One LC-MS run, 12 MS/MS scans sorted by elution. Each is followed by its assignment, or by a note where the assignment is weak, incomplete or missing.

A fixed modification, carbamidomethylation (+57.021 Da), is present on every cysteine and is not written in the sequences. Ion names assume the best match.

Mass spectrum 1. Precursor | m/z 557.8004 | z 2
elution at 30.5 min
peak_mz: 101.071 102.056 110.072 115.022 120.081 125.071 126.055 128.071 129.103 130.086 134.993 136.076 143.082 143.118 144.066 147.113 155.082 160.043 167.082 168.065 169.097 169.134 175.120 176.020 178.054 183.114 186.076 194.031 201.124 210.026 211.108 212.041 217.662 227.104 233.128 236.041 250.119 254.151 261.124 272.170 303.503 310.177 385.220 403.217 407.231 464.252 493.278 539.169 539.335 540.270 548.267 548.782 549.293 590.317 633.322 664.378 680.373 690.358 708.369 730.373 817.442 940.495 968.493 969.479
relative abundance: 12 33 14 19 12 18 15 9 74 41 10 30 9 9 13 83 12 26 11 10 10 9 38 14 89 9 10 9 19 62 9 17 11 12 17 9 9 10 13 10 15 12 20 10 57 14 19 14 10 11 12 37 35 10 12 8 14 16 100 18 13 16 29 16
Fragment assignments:
102.056 → a1
129.103 → y1-H2O
130.086 → y1-NH3
136.076 → Imm-Y
147.113 → y1
201.124 → a2
211.108 → b2-H2O
227.104 → int PE
233.128 → b4-NH3^2
261.124 → int PY
310.177 → y2
385.220 → b3
403.217 → b7^2
407.231 → y3
493.278 → y8^2
549.293 → precursor-NH3^2
633.322 → y5
680.373 → a6
690.358 → b6-H2O
708.369 → b6
730.373 → y6
940.495 → a8
968.493 → b8
Top candidate: EVRPPEPYK 90%
Theoretical neutral mass: 1113.5819 Da
Precursor mass error: +3.9 ppm
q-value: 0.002
Order not shown by the fragments: V2-R3, P5-E6

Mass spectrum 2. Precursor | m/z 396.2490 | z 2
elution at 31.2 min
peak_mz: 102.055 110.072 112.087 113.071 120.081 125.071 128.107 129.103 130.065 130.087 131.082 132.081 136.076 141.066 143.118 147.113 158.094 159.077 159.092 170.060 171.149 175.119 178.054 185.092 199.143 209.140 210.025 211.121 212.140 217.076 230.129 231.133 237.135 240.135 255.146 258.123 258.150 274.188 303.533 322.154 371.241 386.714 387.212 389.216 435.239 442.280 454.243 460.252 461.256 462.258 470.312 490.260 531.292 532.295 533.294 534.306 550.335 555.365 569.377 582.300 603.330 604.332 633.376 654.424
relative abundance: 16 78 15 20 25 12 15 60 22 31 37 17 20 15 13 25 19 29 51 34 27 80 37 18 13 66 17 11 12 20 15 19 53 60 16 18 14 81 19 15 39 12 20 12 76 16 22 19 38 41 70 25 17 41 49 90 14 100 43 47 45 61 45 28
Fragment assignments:
110.072 → Imm-H
112.087 → Imm-R-NH3
158.094 → y1-NH3
175.119 → y1
209.140 → a2
237.135 → b2
274.188 → y2
442.280 → y4
555.365 → y5
654.424 → y6
Top candidate: HVLPAVR 75%

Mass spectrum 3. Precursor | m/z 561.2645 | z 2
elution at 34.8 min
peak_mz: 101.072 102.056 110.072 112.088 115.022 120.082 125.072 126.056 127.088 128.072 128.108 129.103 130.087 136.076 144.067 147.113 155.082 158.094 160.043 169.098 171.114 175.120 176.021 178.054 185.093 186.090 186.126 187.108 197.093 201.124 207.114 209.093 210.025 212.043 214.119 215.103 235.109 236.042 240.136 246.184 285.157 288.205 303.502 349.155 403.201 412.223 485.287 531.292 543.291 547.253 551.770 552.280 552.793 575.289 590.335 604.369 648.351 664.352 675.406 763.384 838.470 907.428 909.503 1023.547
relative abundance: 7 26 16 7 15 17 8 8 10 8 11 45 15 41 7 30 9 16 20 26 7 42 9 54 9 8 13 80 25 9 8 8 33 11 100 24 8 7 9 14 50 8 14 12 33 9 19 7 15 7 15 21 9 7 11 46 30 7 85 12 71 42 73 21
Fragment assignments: nothing assigned
Top candidate: no peptide assigned

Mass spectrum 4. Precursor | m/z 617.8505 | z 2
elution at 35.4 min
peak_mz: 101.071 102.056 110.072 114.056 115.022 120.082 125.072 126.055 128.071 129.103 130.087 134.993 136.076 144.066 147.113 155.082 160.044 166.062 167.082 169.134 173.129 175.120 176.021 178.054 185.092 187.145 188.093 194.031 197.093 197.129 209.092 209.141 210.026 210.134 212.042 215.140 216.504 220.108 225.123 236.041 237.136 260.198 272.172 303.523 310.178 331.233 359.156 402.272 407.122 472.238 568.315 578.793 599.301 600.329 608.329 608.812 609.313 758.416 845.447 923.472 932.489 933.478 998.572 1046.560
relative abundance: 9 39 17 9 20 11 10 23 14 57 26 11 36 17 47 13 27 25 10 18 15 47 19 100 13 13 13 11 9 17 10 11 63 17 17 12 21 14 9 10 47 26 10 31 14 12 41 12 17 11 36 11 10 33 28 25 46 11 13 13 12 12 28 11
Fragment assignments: nothing assigned
Top candidate: unknown

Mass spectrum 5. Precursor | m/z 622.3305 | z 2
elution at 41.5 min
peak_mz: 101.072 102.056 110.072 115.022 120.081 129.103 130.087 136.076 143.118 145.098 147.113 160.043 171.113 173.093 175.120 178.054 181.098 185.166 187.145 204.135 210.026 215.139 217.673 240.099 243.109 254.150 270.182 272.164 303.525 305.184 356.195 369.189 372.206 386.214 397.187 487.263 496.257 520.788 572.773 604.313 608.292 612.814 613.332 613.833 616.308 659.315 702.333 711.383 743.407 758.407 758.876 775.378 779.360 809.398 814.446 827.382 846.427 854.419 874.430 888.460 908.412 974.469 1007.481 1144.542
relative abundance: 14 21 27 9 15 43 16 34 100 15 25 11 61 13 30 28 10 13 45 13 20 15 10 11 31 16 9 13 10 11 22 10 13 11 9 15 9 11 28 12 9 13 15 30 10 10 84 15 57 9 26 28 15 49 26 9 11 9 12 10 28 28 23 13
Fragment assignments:
101.072 → Imm-Q
102.056 → Imm-E
143.118 → a2
171.113 → b2
175.120 → y1
270.182 → b3
372.206 → y6^2
613.332 → precursor-H2O^2
711.383 → b7
743.407 → y6
814.446 → y7
974.469 → y8
Top candidate: GLVCAPITQER 80%

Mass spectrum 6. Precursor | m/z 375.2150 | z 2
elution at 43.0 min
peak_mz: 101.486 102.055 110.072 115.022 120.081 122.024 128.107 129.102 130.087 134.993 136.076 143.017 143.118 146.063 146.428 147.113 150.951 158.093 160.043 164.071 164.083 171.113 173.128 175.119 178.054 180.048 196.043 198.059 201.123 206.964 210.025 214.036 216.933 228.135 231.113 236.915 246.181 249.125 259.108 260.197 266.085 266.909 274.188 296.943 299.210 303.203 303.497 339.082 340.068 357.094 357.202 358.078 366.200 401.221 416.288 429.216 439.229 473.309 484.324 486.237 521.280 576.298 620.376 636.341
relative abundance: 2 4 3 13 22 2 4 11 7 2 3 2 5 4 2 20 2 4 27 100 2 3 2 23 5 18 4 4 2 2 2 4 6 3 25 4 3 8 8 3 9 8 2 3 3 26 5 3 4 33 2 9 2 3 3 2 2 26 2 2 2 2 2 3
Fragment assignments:
102.055 → a1
120.081 → Imm-F
129.102 → y1-H2O
130.087 → y1-NH3
147.113 → y1
228.135 → int GLG
246.181 → y2
249.125 → a2
259.108 → b2-H2O
303.203 → y3
416.288 → y4
429.216 → b4-H2O
473.309 → y5
486.237 → b5-H2O
620.376 → y6
Top candidate: EFGLGVK 95%
Theoretical neutral mass: 748.4119 Da
Precursor mass error: +4.7 ppm
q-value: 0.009
Order not shown by the fragments: none

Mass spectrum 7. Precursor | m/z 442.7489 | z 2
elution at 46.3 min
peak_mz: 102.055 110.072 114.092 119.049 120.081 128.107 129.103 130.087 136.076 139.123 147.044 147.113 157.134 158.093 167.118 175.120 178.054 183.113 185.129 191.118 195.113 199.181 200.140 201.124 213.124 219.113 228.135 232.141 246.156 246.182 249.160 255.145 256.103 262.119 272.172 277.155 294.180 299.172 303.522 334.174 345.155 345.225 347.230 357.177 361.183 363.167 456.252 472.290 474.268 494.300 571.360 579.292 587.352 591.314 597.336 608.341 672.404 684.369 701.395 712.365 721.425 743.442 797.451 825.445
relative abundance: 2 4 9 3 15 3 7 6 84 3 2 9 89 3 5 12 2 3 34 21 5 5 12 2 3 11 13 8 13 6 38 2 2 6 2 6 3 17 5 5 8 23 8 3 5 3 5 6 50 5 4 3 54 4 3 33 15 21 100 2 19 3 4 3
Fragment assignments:
120.081 → Imm-F
129.103 → y1-H2O
130.087 → y1-NH3
136.076 → Imm-Y
147.113 → y1
246.182 → y2
249.160 → a2
277.155 → b2
345.155 → int NFT-H2O
347.230 → y3
363.167 → int NFT
494.300 → y4
591.314 → y5-NH3
608.341 → y5
721.425 → y6
Top candidate: YLNFTVK 95%
Theoretical neutral mass: 883.4804 Da
Precursor mass error: +3.3 ppm
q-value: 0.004
Order not shown by the fragments: none

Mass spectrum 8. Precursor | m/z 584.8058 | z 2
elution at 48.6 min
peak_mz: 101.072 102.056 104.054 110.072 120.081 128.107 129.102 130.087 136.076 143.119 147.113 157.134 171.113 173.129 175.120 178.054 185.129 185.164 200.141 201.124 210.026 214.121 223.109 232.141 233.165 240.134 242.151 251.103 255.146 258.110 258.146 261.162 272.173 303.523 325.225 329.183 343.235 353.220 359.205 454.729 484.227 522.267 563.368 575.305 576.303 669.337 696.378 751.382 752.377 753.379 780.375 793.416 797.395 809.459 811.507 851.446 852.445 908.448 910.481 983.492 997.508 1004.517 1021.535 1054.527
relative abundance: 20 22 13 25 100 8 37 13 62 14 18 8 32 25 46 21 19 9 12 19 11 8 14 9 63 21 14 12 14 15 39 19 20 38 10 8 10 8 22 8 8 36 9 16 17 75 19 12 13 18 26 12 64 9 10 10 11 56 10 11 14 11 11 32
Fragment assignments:
120.081 → Imm-F
129.102 → y1-H2O
130.087 → y1-NH3
147.113 → y1
233.165 → a2
261.162 → b2
454.729 → y7^2
563.368 → y4
793.416 → y6
908.448 → y7
1004.517 → y8-NH3
1021.535 → y8
Top candidate: FLDDDFLRK 80%

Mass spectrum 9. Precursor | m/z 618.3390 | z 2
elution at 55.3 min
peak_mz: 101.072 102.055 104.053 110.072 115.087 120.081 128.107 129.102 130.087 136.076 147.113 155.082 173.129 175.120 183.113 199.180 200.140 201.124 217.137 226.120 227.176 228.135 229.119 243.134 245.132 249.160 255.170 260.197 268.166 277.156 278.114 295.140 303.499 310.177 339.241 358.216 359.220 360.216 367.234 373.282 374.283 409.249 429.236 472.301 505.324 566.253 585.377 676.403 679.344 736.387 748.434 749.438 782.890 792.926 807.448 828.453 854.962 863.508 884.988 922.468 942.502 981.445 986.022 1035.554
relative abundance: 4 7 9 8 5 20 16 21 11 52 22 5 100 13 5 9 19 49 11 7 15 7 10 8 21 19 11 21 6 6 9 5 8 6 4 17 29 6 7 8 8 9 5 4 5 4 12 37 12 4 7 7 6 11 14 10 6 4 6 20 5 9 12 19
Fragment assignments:
104.053 → Imm-M
129.102 → y1-H2O
130.087 → y1-NH3
136.076 → Imm-Y
147.113 → y1
155.082 → int PG
173.129 → a2
183.113 → b2-H2O
199.180 → int II-CO
201.124 → b2
227.176 → int II
229.119 → int ID
268.166 → int PGI
310.177 → y2
367.234 → int PGIV
409.249 → y3
429.236 → b4
676.403 → y6
807.448 → y7
922.468 → y8
1035.554 → y9
Top candidate: SIIDMPGIVYK 95%
Theoretical neutral mass: 1234.6631 Da
Precursor mass error: +0.2 ppm
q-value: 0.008
Order not shown by the fragments: S1-I2, P6-I8

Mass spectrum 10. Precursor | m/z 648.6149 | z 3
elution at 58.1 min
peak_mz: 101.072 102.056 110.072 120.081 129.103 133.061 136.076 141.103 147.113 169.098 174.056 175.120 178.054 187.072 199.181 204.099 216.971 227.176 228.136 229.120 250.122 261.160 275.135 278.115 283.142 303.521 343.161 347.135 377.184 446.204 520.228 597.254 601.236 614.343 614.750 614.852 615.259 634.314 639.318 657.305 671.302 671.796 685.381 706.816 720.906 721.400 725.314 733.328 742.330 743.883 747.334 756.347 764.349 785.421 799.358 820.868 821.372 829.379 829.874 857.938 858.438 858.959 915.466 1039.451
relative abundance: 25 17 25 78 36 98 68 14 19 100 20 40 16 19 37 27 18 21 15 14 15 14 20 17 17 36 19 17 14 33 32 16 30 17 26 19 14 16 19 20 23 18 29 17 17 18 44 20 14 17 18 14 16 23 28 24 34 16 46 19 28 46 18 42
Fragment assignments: nothing assigned
Top candidate: unassigned

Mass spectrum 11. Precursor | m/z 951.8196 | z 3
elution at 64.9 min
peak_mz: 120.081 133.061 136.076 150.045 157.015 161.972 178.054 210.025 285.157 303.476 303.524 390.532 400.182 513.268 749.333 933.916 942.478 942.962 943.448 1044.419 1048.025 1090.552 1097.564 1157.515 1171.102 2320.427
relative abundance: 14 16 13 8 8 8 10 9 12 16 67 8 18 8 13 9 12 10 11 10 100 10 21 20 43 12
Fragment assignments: nothing assigned
Top candidate: unknown

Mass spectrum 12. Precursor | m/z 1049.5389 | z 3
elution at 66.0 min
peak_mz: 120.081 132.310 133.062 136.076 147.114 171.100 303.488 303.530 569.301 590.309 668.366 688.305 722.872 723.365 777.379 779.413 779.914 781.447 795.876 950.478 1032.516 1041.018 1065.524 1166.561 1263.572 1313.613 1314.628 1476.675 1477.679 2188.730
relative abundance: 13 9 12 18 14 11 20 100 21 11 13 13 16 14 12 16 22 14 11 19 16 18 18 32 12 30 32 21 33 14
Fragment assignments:
120.081 → Imm-F
136.076 → Imm-Y
147.114 → y1
569.301 → b5
590.309 → y5-NH3
668.366 → int PQTELV
722.872 → b13^2
779.413 → b14^2
779.914 → b14^2 13C
781.447 → b7
950.478 → y8
1065.524 → y9
1166.561 → y10
1313.613 → y11
1314.628 → y11 13C
1476.675 → y12
1477.679 → y12 13C
Top candidate: LPQTELVADKGYEILYFTDDIDEFAIK 90%
Theoretical neutral mass: 3145.5747 Da
Precursor mass error: +6.4 ppm
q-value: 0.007
Order not shown by the fragments: L1-E5, L6-V7, A8-E13, D20-I26

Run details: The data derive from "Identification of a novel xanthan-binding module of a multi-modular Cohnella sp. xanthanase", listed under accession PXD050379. Sampled organism(s): Cohnella sp. Conditions of this sample: strain: 56 VKM B-36720; genome: JAZDQE000000000; material: culture supernatant (secretome); extract: in-gel tryptic digest. The digest was prepared with trypsin. The spectra come from Q Exactive HF, and fragmentation was by HCD.